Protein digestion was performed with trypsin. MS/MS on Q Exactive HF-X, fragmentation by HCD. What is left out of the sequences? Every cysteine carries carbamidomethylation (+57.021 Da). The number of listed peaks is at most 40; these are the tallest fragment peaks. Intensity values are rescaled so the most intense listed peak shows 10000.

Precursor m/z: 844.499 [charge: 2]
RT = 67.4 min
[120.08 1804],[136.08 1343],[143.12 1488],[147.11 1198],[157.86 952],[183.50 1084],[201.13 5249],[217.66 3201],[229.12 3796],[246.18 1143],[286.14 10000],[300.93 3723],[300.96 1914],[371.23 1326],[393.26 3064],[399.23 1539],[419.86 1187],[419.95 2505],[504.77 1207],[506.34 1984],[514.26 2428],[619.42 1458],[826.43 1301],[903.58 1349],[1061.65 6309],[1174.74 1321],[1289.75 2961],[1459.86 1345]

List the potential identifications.
1. DIGIDLGTANVLIFVK (prob. 99%)

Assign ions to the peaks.
y1 147.11
y2 246.18
y3 393.26
y4 506.34
y5 619.42
y8 903.58
y10 1061.65
y11 1174.74
y12 1289.75
y14 1459.86
b2 229.12
b3 286.14
b4 399.23
b5 514.26
a2 201.13
a4 371.23
Imm-F 120.08

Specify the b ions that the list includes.
b2, b3, b4 and b5.

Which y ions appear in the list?
y1, y2, y3, y4, y5, y8, y10, y11, y12 and y14.